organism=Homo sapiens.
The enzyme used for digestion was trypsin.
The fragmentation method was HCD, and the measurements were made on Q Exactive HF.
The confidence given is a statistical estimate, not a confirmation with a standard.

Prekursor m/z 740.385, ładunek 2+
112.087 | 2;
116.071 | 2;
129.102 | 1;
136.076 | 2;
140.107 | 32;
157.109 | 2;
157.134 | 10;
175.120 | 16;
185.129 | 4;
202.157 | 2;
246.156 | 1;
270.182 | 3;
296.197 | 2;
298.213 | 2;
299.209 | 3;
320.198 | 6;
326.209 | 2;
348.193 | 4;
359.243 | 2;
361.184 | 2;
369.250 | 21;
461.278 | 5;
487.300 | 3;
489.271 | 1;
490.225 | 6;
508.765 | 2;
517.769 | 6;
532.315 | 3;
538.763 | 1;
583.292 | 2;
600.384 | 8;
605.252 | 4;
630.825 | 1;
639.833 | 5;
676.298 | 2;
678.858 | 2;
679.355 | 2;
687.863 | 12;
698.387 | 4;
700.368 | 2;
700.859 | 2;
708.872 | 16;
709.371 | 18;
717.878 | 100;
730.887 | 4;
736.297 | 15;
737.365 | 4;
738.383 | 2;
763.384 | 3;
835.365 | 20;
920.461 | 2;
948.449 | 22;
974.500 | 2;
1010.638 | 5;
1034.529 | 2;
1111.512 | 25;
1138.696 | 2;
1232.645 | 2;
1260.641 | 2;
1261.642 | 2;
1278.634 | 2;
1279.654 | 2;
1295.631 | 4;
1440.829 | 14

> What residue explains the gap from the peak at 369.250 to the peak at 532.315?
The peaks are 163.065 apart, matching tyrosine (Y) with residue mass 163.063.

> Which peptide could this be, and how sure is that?
1. ALK(prop)YLVMDEADR (prob. 0.90)

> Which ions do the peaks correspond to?
112.087 → imm(R-NH3)
136.076 → imm(Y)
157.109 → y1-H2O
157.134 → a2
175.120 → y1
185.129 → b2
361.184 → y3
369.250 → b3
461.278 → internal LK(prop)Y
490.225 → y4
532.315 → b4
605.252 → y5
736.297 → y6
835.365 → y7
948.449 → y8
1111.512 → y9
1295.631 → y10

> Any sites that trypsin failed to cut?
None were missed.